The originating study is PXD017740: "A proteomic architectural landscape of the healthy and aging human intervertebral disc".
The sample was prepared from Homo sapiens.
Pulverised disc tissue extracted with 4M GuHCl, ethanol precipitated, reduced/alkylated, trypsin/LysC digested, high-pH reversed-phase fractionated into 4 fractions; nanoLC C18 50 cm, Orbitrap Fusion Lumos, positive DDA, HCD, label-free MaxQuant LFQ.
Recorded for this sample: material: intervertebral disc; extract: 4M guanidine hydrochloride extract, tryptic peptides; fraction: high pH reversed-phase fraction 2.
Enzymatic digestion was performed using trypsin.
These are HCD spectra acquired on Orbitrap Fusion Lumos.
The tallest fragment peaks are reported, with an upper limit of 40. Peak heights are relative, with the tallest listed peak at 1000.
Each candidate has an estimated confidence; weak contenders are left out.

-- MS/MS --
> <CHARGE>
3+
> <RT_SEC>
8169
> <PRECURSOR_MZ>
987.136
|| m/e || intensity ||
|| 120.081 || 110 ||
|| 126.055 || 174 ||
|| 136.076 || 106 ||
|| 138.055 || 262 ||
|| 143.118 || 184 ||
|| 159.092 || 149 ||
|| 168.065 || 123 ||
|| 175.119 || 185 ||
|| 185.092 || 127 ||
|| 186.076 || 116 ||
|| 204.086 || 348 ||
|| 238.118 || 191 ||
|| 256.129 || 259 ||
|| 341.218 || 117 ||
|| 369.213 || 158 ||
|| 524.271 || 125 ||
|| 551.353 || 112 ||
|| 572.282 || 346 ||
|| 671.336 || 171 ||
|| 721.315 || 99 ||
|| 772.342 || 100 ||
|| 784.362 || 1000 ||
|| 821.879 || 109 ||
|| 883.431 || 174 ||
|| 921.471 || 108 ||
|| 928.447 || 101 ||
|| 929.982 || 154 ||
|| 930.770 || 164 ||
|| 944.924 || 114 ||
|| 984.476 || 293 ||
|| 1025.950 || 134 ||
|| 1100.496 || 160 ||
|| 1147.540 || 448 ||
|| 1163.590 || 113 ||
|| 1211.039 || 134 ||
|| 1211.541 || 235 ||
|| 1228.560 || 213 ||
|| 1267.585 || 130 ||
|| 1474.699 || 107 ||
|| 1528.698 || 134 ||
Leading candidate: GLPSALEQLYM(ox)EHNNVYTVPDSYFR (confidence 85%)
Formula: C133H195N33O42S
Theoretical neutral mass: 2958.3858 Da
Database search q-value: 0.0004
Source protein: Fibromodulin (FMOD, Q06828)
Location: 241-265
Taxon: Homo sapiens
Observed mass: 2958.386 Da
Peptide ends: one end was not made by the enzyme
Explained peaks:
120.081 F immonium
136.076 Y immonium
143.118 a(2)
175.119 y(1)
185.092 internal PS
238.118 internal PSA-H2O
256.129 internal PSA
369.213 internal LPSA
572.282 y(4)
784.362 y(6)
883.431 y(7)
984.476 y(8)
1025.950 y(16)^2
1147.540 y(9)
1211.039 y(19)^2
1211.541 y(19)^2 isotope
1267.585 y(20)^2
1474.699 y(12)